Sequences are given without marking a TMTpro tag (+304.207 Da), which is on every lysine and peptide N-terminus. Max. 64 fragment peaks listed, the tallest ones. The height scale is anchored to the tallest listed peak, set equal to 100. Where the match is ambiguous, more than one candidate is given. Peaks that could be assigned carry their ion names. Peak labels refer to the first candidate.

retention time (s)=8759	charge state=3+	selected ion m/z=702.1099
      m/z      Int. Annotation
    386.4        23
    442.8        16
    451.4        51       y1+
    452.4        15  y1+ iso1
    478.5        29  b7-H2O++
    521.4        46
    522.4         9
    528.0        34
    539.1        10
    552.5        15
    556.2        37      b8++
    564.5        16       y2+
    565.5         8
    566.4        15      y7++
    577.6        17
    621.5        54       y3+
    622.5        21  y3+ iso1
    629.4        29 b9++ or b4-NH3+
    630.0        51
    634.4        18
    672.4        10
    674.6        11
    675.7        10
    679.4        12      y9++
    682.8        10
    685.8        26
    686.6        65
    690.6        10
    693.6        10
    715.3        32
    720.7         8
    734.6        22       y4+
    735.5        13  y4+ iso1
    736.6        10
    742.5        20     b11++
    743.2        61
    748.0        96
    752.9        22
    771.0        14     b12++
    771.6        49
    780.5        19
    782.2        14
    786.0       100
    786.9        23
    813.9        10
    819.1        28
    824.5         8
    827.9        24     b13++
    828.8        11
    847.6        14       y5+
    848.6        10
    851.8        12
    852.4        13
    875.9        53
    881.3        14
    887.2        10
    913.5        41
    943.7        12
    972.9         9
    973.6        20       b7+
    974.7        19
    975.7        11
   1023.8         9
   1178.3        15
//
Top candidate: GGNLTLLHFLLGLK [99%]
Theoretical neutral mass: 2103.3065 Da
Error: +0.6 ppm
Explained intensity: 27%
Protein match: Nucleolar pre-ribosomal-associated protein 1 (URB1, O60287)
Protein positions: 335-348

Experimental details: The sample was prepared from Homo sapiens. Proteolytic enzyme: trypsin. MS/MS on Orbitrap Fusion Lumos, fragmentation by CID. Expect fragment mass errors of up to 0.5 m/z.